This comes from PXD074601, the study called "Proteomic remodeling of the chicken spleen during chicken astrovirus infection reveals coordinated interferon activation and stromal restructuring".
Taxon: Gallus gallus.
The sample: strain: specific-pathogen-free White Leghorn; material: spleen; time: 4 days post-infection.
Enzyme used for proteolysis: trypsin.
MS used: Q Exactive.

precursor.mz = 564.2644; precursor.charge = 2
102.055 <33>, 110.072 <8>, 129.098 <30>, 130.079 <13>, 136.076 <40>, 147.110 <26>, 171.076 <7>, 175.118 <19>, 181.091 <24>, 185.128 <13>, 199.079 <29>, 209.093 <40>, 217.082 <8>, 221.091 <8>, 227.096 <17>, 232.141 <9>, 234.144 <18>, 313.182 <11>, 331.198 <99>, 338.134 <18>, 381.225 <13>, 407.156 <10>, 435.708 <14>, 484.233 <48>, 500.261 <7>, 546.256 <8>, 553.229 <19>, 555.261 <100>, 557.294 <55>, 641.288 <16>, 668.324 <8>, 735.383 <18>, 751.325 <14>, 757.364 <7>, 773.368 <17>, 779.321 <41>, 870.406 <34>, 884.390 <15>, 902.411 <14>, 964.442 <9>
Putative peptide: QPESEPEPSK (confidence 0.99)
Modifications: none | Formula: C47H74N12O20 | Precursor error: +0.0 ppm | Matched intensity: 53% | Protein match: Matrix remodeling associated 7 (MXRA7, A0A8V1AJW6) | Location: 41-50 | Residues whose order the peaks leave open: Q1-P2, S4-E5, P6-E7
Annotated peaks: {"y_1+": 147.110, "y_2+": 234.144, "y_3+": 331.198, "y_5+": 557.294, "y_7+": 773.368, "y_8+": 902.411, "y_6-H2O+": 668.324, "b_2-NH3+": 209.093, "b_3-NH3+": 338.134, "b_5-H2O+": 553.229, "b_7-H2O+": 779.321, "precursor-H2O++": 555.261, "int(ES)": 217.082, "immonium E": 102.055}